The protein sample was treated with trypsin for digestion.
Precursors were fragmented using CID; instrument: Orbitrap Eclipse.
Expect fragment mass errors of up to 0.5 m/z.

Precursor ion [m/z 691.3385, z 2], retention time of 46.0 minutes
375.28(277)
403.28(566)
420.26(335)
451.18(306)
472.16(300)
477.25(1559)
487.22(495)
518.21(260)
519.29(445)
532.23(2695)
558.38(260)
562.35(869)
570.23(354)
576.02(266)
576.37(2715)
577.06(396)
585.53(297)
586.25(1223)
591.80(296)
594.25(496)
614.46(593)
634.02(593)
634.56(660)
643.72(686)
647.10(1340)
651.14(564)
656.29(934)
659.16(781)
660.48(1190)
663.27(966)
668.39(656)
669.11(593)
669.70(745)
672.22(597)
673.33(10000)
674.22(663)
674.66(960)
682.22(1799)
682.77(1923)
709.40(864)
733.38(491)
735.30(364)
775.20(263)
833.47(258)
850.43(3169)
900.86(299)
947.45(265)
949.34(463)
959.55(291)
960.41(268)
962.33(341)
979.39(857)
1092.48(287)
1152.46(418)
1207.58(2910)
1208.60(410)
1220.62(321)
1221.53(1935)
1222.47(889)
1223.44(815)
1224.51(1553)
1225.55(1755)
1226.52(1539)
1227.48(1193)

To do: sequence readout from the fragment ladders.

The precursor, m/z 691.3385 with charge state 2+, has neutral mass 1380.662 Da.

Reading the y ions from the C-terminus, with water plus a proton (19.018) as the start:
y? 403.28: +384.26 = a stretch that the mass alone does not identify
y? 532.23: +128.95 = E
y? 647.10: +114.87 = D
y? 775.20: +128.10 = Q
MH+ minus the last y ion: 606.47 = a stretch that the mass alone does not identify

Stepping through the b ions from the N-terminus, beginning from a proton (1.007):
b? 735.30: +734.29 = a stretch that the mass alone does not identify
b? 850.43: +115.13 = D
b? 979.39: +128.96 = E
b? 1092.48: +113.09 = L/I
b? 1207.58: +115.10 = D
Taking water and the last b ion from MH+ leaves 156.08 = R

Sequence with mass gaps: (606.47 Da)QDELDR. I and L are not distinguished.

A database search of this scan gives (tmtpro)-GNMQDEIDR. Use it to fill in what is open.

(tmtpro)-GNM weighs 606.312, for the gap of 606.47.
Its calculated mass is 1380.663 Da, and the precursor gives 1380.662.

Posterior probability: 0.99
Fragment ions:
  403.28 y3
  532.23 y4
  647.10 y5
  775.20 y6
  735.30 b4
  850.43 b5
  979.39 b6
  1092.48 b7
  1207.58 b8
  833.47 b5-NH3
  962.33 b6-NH3
  682.22 parent-H2O++
  1208.60 b8 13C